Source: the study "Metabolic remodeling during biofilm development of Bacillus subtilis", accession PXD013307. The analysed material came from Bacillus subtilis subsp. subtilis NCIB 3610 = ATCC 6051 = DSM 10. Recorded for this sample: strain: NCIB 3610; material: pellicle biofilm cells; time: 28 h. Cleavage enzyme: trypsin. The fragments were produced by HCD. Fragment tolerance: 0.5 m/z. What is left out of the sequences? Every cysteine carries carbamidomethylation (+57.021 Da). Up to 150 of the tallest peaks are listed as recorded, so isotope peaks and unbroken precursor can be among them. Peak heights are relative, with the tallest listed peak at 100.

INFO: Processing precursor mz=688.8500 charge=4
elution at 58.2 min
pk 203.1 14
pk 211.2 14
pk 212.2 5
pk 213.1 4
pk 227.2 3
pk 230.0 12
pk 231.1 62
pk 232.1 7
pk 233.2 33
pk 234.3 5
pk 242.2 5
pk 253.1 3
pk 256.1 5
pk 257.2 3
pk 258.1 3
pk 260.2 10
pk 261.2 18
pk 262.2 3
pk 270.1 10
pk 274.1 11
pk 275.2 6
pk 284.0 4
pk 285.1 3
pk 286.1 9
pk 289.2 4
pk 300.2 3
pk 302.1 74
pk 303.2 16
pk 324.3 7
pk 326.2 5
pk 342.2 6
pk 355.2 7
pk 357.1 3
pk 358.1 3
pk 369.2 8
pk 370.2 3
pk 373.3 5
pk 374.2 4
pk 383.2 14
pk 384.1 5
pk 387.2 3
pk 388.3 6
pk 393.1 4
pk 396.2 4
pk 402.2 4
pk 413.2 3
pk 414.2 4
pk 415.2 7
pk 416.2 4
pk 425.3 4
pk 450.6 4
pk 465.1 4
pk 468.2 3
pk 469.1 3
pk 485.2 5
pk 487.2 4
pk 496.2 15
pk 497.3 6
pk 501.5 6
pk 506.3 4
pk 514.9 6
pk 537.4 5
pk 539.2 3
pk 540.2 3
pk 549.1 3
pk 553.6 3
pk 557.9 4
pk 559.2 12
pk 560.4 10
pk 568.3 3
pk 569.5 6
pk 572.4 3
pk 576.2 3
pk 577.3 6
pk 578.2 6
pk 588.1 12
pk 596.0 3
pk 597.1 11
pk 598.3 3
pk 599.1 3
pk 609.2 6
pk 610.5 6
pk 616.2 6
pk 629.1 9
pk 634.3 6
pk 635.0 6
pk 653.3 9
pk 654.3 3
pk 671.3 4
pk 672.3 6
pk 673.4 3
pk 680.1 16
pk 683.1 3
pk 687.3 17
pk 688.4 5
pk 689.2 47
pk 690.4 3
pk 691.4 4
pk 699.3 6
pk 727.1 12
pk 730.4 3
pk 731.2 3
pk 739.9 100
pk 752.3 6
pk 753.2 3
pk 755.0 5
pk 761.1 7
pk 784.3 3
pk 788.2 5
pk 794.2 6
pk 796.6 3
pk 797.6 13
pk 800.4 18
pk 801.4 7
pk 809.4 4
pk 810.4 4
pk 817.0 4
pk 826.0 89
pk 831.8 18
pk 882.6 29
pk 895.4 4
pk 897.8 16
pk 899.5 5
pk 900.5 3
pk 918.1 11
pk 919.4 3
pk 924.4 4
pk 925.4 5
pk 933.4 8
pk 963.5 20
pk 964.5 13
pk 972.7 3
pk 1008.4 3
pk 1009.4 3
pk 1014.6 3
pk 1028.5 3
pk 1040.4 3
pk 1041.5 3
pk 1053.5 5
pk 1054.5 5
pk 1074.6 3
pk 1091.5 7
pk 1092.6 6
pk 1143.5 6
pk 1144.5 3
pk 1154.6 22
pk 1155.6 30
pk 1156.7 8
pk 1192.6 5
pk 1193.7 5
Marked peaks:
289.2	y2
402.2	y3
270.1	y4++
653.3	y5
899.5	y7
1143.5	y9
629.1	y10++
727.1	y12++
897.8	y15++
831.8	y21+++
261.2	b2
739.9	b13-H2O++
233.2	a2
654.3	y5 iso1
900.5	y7 iso1
1144.5	y9 iso1
Sequence: FLLVDHYAPEDPVLDEFVNHLNR
Certainty: 0.99
Mods: none
Formula: C127H186N32O37
Calculated monoisotopic mass: 2751.3657 Da
Share of listed intensity explained: 19%
Cleavages seen: 10 of 22
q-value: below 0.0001
From protein: Uncharacterized methyltransferase YcgJ (ycgJ, O31474)
Protein positions: 136-158
Organism: Bacillus subtilis
Observed mass: 2751.371 Da
Order taken from the database: F1-L2, L3-A8, P9-D11, P12-V13, D15-E16, F17-V18, N22-R23